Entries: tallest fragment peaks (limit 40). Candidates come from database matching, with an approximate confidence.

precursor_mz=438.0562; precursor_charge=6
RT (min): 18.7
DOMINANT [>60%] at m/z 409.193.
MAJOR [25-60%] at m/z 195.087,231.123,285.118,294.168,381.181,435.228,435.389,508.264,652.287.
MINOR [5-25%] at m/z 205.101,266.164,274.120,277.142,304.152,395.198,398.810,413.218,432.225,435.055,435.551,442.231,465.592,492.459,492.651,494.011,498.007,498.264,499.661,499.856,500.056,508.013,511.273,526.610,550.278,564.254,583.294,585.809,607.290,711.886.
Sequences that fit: {"RHDWGHEKQRKHNLGHGHKHE": "probable, 90%"}
Modifications: none | Theoretical neutral mass: 2622.2925 Da | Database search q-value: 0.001 | Protein: Kininogen-1 (KNG1, P01042) | Observed mass: 2622.294 Da | Residues whose order the peaks leave open: R1-H2, W4-G5, H6-K8, Q9-K11, H12-H16, H20-E21
Ion assignments: 195.087 [int GH]; 205.101 [b3++]; 266.164 [int KH]; 277.142 [b2-NH3+]; 285.118 [y2+]; 294.168 [b2+]; 304.152 [y5++]; 395.198 [y3-H2O+]; 409.193 [b3+]; 413.218 [y3+]; 435.055 [precursor-H2O^6]; 526.610 [y13+++]; 550.278 [y4+]; 583.294 [y10++]; 607.290 [y5+]; 652.287 [b5+]

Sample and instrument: The sample was obtained from Homo sapiens. Healthy donors gave serum before a meal and 3, 5, 7 and 9 h after a meal to follow how microbiota-derived (non-human) peptides in the bloodstream change over time after food intake. Serum peptidomes were searched against a combined human and human-microbiota protein database. Sample details: material: blood serum; clinical group: healthy; extract: endogenous peptides (below 10 kDa ultrafiltrate, C18 desalted). No protease was added before measurement. Source instrument: Q Exactive HF.